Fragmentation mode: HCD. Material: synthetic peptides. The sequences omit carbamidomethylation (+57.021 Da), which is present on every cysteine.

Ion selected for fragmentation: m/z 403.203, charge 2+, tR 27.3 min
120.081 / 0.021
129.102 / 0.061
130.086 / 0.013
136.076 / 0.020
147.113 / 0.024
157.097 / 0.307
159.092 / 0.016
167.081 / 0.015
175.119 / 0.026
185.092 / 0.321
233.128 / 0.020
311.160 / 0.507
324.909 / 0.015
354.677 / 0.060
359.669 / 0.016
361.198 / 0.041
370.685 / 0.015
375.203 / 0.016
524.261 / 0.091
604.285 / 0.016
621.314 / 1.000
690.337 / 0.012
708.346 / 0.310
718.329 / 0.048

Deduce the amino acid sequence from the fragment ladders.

Precursor at m/z 403.203 and 2+, hence neutral mass 804.391 Da.

y series, reading in from the C-terminus, initial value water plus a proton (19.018):
y1 175.119: +156.101 = R
y2 361.198: +186.079 = W
y3 524.261: +163.063 = Y
y4 621.314: +97.053 = P
y5 708.346: +87.032 = S
Gap from the last y ion to MH+: 97.05 = P

The spectrum matches PSPYWR, whose calculated mass is 804.392 Da.

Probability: 0.99
Peak labels: 136.076 Y immonium; 157.097 a2; 159.092 W immonium; 167.081 b2-H2O; 175.119 y1; 185.092 b2; 311.160 y4^2; 354.677 y5^2; 361.198 y2; 524.261 y3; 604.285 y4-NH3; 621.314 y4; 690.337 y5-H2O; 708.346 y5